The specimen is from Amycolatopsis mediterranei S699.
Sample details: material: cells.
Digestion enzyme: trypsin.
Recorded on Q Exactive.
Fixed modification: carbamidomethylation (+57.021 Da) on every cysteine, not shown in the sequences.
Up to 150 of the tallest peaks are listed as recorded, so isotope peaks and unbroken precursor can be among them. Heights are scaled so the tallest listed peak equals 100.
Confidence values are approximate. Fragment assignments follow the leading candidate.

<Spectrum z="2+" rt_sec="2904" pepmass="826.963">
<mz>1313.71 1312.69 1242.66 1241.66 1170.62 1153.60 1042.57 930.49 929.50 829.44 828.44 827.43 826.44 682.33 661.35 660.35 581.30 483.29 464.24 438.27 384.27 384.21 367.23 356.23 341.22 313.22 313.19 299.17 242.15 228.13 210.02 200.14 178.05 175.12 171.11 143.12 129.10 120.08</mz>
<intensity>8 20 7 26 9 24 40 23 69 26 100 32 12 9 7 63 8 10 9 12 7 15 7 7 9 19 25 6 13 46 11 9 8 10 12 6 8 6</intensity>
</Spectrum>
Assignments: 464.24 y4+ | 660.35 y6+ +PV | 929.50 y9+ +TPA | 1042.57 y10+ +L | 1170.62 y11+ +Q | 1241.66 y12+ +A | 1312.69 y13+ +A | 171.11 b2+ +VA | 228.13 b3+ +G | 341.22 b4+ +L | 483.29 b6+ +AA | 129.10 y1-H2O+ | 1153.60 y11-NH3+ | 143.12 a2+ | 200.14 a3+ | 313.22 a4+ | 242.15 int(QL) | 313.19 int(AQL) | 1242.66 y12+ 13C
Proposed peptide: VAGLAAQLTPAPVTDTK
Reliability: near certain
Lower-ranked matches: n/a
Theoretical neutral mass: 1651.9145 Da | Order not shown by the fragments: V1-A2, T9-A11, P12-V13, T14-K17